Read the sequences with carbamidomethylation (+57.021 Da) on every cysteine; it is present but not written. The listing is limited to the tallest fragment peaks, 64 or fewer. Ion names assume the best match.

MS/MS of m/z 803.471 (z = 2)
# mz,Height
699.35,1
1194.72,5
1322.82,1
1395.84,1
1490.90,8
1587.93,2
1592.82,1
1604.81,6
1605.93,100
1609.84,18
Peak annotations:
m/z 1194.72: y_10
m/z 1322.82: y_11 +K
m/z 1490.90: y_13 +PA
m/z 1605.93: parent
Match: DPAKPVVAQK(+86.04)TPIR
Probability correct: 0.35
Also possible: none of these (0.65)
Measured neutral mass: 1604.927 Da

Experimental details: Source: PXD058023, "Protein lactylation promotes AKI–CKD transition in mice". Organism(s): Mus musculus. Recorded for this sample: material: kidney. Peptides were produced with trypsin as the protease. Recorded on timsTOF Pro. The peak lists were processed by MaxQuant, which moves fragments of known charge to their 1+ m/z.